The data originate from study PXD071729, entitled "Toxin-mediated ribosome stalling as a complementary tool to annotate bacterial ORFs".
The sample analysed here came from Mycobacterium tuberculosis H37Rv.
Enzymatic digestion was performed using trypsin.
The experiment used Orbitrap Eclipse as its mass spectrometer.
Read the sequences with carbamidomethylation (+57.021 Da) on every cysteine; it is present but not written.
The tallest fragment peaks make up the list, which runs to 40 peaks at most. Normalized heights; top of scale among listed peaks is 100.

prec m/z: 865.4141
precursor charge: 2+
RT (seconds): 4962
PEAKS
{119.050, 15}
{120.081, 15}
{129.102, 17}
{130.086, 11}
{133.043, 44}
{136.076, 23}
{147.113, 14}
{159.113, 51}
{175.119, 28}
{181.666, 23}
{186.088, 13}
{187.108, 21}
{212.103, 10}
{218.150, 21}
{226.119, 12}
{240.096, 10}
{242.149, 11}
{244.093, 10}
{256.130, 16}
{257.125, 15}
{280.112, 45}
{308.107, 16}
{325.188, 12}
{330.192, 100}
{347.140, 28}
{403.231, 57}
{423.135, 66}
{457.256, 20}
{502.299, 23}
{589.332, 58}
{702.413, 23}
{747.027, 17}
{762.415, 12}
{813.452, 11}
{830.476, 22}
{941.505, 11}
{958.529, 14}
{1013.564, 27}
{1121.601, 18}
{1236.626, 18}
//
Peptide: SVCFDYQQLSVGQAK [confident, 99%]
Theoretical neutral mass: 1728.8141 Da; Precursor error: -0.3 ppm; Matched intensity: 68%; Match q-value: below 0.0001; Order not fixed by the main ion series: S1-V2, G12-Q13
Peak annotations: 120.081: F immonium; 129.102: y1-H2O+; 130.086: y1-NH3+; 133.043: C(cam) immonium; 136.076: Y immonium; 147.113: y1+; 159.113: a2+; 186.088: GQ internal; 187.108: b2+; 218.150: y2+; 242.149: QL internal; 257.125: QQ internal; 280.112: CF-CO internal; 308.107: CF internal; 347.140: b3+; 403.231: y4+; 423.135: CFD internal; 502.299: y5+; 589.332: y6+; 702.413: y7+; 813.452: y8-NH3+; 830.476: y8+; 941.505: y9-NH3+; 958.529: y9+; 1121.601: y10+; 1236.626: y11+